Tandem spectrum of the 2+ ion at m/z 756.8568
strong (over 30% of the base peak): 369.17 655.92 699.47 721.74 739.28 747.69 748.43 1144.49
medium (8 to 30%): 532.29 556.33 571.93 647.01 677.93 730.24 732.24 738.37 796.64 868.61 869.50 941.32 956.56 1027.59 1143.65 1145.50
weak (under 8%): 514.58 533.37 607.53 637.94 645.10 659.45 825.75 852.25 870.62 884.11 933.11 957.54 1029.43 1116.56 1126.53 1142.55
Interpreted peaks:
- 369.17: y3 +PPR
- 532.29: y4 +Y
- 732.24: y6 +SL
- 869.50: y7 +H
- 956.56: y8 +S
- 1027.59: y9 +A
- 514.58: y9++
- 1142.55: y10 +N(deam)
- 571.93: y10++
- 607.53: y11++ +A
- 655.92: y12++ +P
- 699.47: y13++ +S
- 1144.49: b11
- 647.01: y12-H2O++
- 1126.53: b11-H2O
- 1116.56: a11
- 747.69: p-H2O++
- 870.62: y7 13C
- 957.54: y8 13C
- 1145.50: b11 13C
Assignment: DSPAN(deam)ASHSLYPPR
Chance of being right: 0.98
Modified residues: deamidation on N5; Elemental formula: C65H97N19O23; Explained intensity: 61%; Bonds covered: 10 of 13; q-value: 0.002; Measured neutral mass: 1511.699 Da; Stretches of unproven order: S9-L10, P12-R14

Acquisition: Organism: Arabidopsis thaliana. The peptides come from proteins digested with trypsin. The instrument used was LTQ Orbitrap Velos. Fragment m/z values are accurate only to about 0.5.